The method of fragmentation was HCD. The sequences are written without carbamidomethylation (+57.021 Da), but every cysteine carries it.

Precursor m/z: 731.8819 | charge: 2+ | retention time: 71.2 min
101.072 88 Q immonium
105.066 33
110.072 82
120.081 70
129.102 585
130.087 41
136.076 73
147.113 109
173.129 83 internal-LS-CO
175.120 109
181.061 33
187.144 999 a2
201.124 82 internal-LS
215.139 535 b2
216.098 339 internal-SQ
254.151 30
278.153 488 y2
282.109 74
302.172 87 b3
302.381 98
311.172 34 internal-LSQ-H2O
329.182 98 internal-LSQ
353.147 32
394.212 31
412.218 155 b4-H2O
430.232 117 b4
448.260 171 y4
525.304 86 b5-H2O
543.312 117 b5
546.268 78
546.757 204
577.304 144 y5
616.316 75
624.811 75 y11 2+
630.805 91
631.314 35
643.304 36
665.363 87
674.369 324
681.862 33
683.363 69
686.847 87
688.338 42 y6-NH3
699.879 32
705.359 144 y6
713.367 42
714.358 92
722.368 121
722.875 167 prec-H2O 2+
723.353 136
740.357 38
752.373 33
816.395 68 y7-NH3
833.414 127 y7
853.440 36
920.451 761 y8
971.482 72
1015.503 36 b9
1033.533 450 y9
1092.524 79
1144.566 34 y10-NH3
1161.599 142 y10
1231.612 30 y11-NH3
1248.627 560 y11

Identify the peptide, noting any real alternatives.
TLSQLSQQEGIKM (99%)

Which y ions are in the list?
y2, y4, y5, y6, y7, y8, y9, y10 and y11.

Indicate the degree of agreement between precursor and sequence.
The calculated value is m/z 731.8821, and the resulting error is -0.3 ppm.